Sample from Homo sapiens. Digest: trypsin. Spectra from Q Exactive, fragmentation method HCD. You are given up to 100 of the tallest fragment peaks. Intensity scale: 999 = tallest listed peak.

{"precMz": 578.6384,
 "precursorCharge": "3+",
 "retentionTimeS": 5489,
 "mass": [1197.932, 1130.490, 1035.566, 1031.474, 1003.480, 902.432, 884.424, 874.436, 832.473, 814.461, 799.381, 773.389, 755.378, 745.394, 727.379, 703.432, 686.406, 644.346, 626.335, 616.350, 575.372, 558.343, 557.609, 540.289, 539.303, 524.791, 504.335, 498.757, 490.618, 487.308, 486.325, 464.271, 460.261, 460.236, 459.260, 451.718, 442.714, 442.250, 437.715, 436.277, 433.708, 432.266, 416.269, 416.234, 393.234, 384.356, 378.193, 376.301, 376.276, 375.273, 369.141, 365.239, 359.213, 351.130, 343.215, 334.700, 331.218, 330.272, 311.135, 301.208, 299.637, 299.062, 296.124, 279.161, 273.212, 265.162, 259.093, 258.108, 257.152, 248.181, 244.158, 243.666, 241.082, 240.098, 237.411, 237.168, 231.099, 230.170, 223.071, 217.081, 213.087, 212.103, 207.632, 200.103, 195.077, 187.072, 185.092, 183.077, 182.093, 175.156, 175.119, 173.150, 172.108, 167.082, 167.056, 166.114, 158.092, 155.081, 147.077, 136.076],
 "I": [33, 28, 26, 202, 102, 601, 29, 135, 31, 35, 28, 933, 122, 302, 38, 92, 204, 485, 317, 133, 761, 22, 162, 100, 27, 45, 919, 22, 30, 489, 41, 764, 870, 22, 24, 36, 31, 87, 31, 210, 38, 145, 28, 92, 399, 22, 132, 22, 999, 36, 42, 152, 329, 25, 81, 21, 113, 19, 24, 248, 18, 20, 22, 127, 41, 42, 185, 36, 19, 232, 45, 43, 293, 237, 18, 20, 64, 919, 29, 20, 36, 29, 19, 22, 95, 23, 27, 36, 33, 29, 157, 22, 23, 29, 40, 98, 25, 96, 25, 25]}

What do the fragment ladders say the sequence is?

Precursor neutral mass is 1732.893 Da (m/z 578.6384, charge state 3+).

y fragments, read from the C-terminus, starting with one water and one proton (19.018):
y1 376.276: +357.258 = K(+229.16)
y2 504.335: +128.059 = Q
y3 575.372: +71.037 = A
y4 703.432: +128.060 = Q
y5 832.473: +129.041 = E
End of the y ladder to MH+: 901.43 = a gap, not read here

With a proton (1.007) as the starting point, the b ladder from the N-terminus reads:
b1 359.213: +358.206 = E with the terminal +229.16
b2 460.261: +101.048 = T
b4 644.346: +184.085 = a gap, perhaps P + S
b5 773.389: +129.043 = E
b6 902.432: +129.043 = E
b7 1031.474: +129.042 = E

Putting the steps together: (tmt)-ET[gap 184.085]EEEQAQK(tmt). This is not a full sequence.

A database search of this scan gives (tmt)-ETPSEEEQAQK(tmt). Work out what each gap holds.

184.085: PS, 184.085 by calculation
The peptide's calculated mass is 1732.889 Da.

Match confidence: confident, 99%
Peak identities:
ion	m/z
internal-PS-H2O	167.082
internal-QA-CO	172.108
internal-PS	185.092
internal-QA	200.103
internal-SE	217.081
whole tag	230.170
internal-EE-CO	231.099
internal-EQ-H2O	240.098
internal-EE-H2O	241.082
y2-NH3²⁺	244.158
internal-EQ	258.108
internal-EE	259.093
a1	331.218
b1	359.213
y1	376.276
a2	432.266
b2-H2O	442.250
b2	460.261
y2-H2O	486.325
y2-NH3	487.308
y2	504.335
b3-H2O	539.303
y3-NH3	558.343
y3	575.372
a4	616.350
b4-H2O	626.335
b4	644.346
y4-NH3	686.406
y4	703.432
a5	745.394
b5-H2O	755.378
b5	773.389
y5-H2O	814.461
y5	832.473
a6	874.436
b6-H2O	884.424
b6	902.432
a7	1003.480
b7	1031.474